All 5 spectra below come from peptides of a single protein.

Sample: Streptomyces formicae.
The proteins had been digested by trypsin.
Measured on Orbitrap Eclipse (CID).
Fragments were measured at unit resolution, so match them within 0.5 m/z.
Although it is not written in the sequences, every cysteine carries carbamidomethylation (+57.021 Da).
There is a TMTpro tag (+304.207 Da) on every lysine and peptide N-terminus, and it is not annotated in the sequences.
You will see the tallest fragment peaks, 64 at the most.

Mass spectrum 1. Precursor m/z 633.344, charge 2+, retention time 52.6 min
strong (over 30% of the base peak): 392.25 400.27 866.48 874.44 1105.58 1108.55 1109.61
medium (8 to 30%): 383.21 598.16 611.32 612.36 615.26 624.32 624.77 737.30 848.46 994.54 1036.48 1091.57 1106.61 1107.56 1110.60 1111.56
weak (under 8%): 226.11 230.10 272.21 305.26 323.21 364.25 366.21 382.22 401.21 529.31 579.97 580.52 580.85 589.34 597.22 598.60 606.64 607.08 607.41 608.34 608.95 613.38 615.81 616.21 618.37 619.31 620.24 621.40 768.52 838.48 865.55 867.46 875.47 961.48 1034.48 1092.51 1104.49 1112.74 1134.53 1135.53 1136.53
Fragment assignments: 866.48 is b5 | 400.27 is y3 | 874.44 is y7 | 392.25 is b1 | 624.32 is precursor-H2O(2+) | 383.21 is y3-NH3 | 1091.57 is b7 | 612.36 is y5-H2O | 737.30 is b4 | 848.46 is b5-H2O | 875.47 is y7 13C | 618.37 is b3-H2O | 364.25 is a1 | 838.48 is a5 | 867.46 is b5 13C | 608.34 is a3 | 382.22 is y3-H2O | 401.21 is y3 13C | 1092.51 is b7 13C | 529.31 is y4
Likeliest peptide: SPFTEPQR
P(correct): 0.95

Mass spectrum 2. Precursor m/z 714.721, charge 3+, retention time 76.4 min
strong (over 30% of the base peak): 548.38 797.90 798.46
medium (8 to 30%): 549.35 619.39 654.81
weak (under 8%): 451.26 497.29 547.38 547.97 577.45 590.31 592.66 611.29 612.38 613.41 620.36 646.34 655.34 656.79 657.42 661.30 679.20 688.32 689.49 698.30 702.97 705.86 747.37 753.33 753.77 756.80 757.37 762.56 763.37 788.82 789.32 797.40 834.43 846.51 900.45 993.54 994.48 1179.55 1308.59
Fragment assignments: 797.90 is b11(2+) | 548.38 is y2 | 619.39 is y3 | 549.35 is y2 13C | 654.81 is b8(2+) | 993.54 is b6 | 762.56 is b10(2+) | 698.30 is b9(2+) | 497.29 is b6(2+) | 590.31 is b7(2+) | 1179.55 is b7 | 620.36 is y3 13C | 451.26 is y1 | 994.48 is b6 13C
Likeliest peptide: DIQANFWESQAPK
P(correct): 0.99

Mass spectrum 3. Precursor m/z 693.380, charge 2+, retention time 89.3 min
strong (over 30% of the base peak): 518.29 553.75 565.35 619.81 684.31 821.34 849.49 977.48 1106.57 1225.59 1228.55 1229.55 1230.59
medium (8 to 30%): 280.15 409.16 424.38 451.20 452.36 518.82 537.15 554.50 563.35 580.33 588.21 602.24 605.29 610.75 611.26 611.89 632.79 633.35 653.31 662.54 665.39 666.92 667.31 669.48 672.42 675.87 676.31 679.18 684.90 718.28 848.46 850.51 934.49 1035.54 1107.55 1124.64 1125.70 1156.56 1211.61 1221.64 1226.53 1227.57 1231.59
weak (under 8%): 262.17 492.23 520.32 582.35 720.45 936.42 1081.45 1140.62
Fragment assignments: 977.48 is b5 | 565.35 is b2 | 821.34 is y6 | 684.31 is precursor-H2O(2+) | 934.49 is y7 | 409.16 is y3 | 452.36 is b1 | 1211.61 is b7 | 424.38 is a1 | 848.46 is b4 | 1140.62 is b6 | 520.32 is y4-H2O
Likeliest peptide: FLPWEYAR
P(correct): 0.99

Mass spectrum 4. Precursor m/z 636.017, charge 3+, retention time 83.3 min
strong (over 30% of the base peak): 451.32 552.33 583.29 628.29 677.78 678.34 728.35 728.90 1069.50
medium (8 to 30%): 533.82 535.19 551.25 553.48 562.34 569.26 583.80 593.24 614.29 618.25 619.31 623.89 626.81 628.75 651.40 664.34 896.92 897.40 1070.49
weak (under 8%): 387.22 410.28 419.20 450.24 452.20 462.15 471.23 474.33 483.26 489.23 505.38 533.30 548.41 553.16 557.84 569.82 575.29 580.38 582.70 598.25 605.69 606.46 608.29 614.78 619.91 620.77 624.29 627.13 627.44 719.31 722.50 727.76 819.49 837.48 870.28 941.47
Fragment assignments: 552.33 is y2 | 677.78 is b8(2+) | 451.32 is y1 | 728.35 is b9(2+) | 628.29 is b7(2+) | 1069.50 is b6 | 651.40 is y3 | 569.26 is y7(2+) | 1070.49 is b6 13C | 619.31 is b7-H2O(2+) | 626.81 is y8(2+) | 535.19 is b6(2+) or y2-NH3 | 471.23 is b5(2+) | 553.16 is y2 13C | 941.47 is b5 | 452.20 is y1 13C | 837.48 is y4 | 483.26 is y5(2+) | 870.28 is b4 | 819.49 is y4-H2O
Likeliest peptide: YWDTAQWVTK
P(correct): 0.99

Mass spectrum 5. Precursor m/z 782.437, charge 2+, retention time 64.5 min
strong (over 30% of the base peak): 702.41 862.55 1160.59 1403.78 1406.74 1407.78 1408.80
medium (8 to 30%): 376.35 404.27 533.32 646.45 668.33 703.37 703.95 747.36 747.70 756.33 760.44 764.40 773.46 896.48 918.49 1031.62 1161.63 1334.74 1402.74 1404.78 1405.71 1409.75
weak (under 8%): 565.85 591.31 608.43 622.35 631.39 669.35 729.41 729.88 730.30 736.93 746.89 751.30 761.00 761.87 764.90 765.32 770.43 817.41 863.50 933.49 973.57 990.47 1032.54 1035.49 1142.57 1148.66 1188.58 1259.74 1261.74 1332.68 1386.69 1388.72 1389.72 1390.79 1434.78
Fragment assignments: 702.41 is y8 | 862.55 is b5 | 1160.59 is y12 | 773.46 is precursor-H2O(2+) | 404.27 is b1 | 1031.62 is y11 | 533.32 is b2 | 703.37 is y8 13C | 646.45 is b3 | 747.36 is b4 | 918.49 is y10 | 376.35 is a1 | 1161.63 is y12 13C | 863.50 is b5 13C | 1389.72 is b12 | 1332.68 is b11 | 1148.66 is b9 | 817.41 is y9 | 631.39 is y7 | 973.57 is b7-NH3 | 1142.57 is y12-H2O | 933.49 is b6 | 729.41 is b4-H2O | 1261.74 is b10 | 990.47 is b7 | 1390.79 is b12 13C | 1032.54 is y11 13C
Likeliest peptide: VELTDAGGTLAGR
P(correct): 0.99

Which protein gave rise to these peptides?
Putative oxygenase subunit (KY5_5431, A0A291QFF6).

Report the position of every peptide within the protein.
DIQANFWESQAPK (59-71), SPFTEPQR (161-168), FLPWEYAR (249-256), VELTDAGGTLAGR (260-272), YWDTAQWVTK (342-351).

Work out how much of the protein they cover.
Of the 412 residues in the protein, the peptides cover 52, or 13%.